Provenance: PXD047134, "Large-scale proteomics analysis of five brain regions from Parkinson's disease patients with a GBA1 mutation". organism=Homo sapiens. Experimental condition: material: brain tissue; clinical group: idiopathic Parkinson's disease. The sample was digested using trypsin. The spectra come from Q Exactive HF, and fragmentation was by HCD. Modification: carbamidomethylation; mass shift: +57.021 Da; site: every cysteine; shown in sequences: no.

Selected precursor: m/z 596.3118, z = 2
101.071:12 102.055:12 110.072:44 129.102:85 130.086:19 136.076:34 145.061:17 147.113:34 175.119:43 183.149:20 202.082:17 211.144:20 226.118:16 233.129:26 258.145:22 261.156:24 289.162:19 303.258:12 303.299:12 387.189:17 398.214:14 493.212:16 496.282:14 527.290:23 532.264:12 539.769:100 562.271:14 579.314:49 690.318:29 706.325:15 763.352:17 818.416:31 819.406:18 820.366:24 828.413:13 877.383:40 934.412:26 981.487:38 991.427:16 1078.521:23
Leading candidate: IPYKYEHNK - almost certain
Mods: none
Matched intensity: 51%
Cleavages seen: 7 of 8
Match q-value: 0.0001
Protein: Guanine nucleotide-binding protein G(q) subunit alpha (GNAQ, P50148)
Protein positions: 99-107
Precursor neutral mass: 1190.609 Da
Order not fixed by the main ion series: Y5-E6
Marked peaks: imm E at 102.055 | imm H at 110.072 | y1-H2O at 129.102 | y1-NH3 at 130.086 | imm Y at 136.076 | y1 at 147.113 | a2 at 183.149 | b2 at 211.144 | y2 at 261.156 | y3 at 398.214 | y8++ at 539.769 | y5 at 690.318 | y6 at 818.416 | y7 at 981.487 | y8 at 1078.521
Probable second peptide in the scan: SGGGGGGGGSSWGGR, 2+, precursor 596.76. Ions: b2 at 145.061 | y1 at 175.119 | b3 at 202.082 | y3 at 289.162 | y5 at 562.271 | y7 at 706.325 | y8 at 763.352 | y9 at 820.366 | y11 at 934.412